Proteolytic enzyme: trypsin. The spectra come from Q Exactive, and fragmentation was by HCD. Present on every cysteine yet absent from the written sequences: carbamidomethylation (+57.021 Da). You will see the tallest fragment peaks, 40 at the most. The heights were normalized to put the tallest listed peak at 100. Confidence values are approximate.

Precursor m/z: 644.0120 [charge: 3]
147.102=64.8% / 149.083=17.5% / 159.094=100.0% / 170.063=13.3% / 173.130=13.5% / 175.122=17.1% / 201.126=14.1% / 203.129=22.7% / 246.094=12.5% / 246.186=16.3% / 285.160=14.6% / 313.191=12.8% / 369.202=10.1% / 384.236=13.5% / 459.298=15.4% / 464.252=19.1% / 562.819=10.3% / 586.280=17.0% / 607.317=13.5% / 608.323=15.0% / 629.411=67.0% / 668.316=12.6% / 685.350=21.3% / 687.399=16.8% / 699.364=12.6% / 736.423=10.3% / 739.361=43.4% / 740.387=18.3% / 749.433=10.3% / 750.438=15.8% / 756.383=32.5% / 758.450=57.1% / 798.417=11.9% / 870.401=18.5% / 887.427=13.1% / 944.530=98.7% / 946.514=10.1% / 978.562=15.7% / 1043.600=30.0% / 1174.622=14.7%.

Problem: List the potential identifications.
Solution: MNSGPVVAMVWEGLNVVK (prob. 99%)

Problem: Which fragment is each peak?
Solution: y2 at 246.186 | y3(2+) at 173.130 | y4 at 459.298 | y6 at 629.411 | y7 at 758.450 | y8 at 944.530 | y9 at 1043.600 | y10 at 1174.622 | b2 at 246.094 | b6 at 586.280 | b7 at 685.350 | b8 at 756.383 | b9 at 887.427 | y8-NH3(2+) at 464.252 | b7-NH3 at 668.316 | b8-NH3 at 739.361 | b9-NH3 at 870.401 | int GLN at 285.160 | int NVV at 313.191 | Imm-W at 159.094